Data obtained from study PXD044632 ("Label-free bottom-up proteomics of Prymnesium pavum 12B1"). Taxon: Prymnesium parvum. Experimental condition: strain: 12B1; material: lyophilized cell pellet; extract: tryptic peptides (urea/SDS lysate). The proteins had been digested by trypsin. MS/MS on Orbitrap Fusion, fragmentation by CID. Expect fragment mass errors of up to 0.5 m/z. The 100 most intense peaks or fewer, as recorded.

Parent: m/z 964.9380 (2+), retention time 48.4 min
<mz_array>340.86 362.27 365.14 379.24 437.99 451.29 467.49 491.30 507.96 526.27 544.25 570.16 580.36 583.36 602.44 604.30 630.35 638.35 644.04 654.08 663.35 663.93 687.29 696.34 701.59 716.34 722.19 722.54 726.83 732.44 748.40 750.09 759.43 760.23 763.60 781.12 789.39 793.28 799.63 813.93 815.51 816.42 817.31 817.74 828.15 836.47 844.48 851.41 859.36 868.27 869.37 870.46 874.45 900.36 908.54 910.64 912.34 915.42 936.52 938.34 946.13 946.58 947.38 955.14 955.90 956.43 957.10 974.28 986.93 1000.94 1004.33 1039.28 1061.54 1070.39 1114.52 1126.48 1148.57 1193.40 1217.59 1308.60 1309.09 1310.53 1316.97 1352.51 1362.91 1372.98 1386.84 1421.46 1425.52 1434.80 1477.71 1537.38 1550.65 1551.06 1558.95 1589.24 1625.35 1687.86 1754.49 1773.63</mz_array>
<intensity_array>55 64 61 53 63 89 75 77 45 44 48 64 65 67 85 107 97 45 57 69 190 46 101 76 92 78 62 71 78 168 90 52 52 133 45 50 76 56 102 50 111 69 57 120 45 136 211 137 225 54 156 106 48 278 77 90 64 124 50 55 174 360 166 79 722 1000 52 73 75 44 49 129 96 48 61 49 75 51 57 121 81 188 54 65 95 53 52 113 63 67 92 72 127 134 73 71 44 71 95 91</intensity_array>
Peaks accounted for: 602.44 = y5; 859.36 = y7 +EQ; 1061.54 = y9 +SD; 1148.57 = y10 +S; 1308.60 = y11 +C(cam); 1421.46 = y12 +L; 1550.65 = y13 +E; 1687.86 = y14 +H; 844.48 = y14(2+); 379.24 = b3 +QLH; 868.27 = b7; 1070.39 = b9 +SD; 362.27 = b3-NH3; 491.30 = b4-NH3; 604.30 = b5-NH3; 851.41 = b7-NH3; 938.34 = b8-NH3; 1310.53 = b11-NH3; 955.90 = prec-H2O(2+)
Interpretation: QLHELC(cam)SSDEQLNAER (confidence 0.99)
Molecular formula: C77H125N25O31S; Cleavages seen: 8 of 15; Source protein: ENTH domain-containing protein (AB1Y20_016550, A0AB34ID40); Neutral mass: 1927.861 Da; Residues the ladder does not order: Q1-L2, S8-D9, E10-Q11, L12-R16